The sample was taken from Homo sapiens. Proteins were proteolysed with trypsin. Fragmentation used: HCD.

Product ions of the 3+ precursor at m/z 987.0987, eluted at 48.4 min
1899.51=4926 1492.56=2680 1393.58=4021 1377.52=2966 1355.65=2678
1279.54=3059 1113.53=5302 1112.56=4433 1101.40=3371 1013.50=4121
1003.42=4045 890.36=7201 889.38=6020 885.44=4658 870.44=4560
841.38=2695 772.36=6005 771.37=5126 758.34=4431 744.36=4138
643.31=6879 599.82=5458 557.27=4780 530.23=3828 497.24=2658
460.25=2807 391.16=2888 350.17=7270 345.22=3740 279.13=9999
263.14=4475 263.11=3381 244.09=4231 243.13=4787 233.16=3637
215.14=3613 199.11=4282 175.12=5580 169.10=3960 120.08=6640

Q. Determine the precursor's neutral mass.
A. In daltons, 2958.274, from (m/z − 1.00728) × 3.

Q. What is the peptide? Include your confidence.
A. IEPGDM(+15.99)LLQVNEINFENMS(+79.97)NDDAVR (0.95)

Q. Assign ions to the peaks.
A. y1 175.12; y3 345.22; y4 460.25; y9 1101.40; y11 1377.52; b2 243.13; b7 772.36; b8 885.44; b9 1013.50; b10 1112.56; b12 1355.65; y5-18 557.27; y7-98 758.34; y8-98 889.38; y9-98 1003.42; y11-98 1279.54; y12-98 1393.58; a2 215.14; a7 744.36; int(NE) 244.09; int(NFE) 391.16; int(PGDM(+15.99)L) 530.23; int(PGDM(+15.99)LL) 643.31; F immonium 120.08

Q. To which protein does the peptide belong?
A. Segment polarity protein dishevelled homolog DVL-3 (DVL3, Q92997), residues 293 to 317.

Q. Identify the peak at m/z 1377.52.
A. m/z 1377.52 = y11; the last 11 residues (FENMSNDDAVR), charge 1+.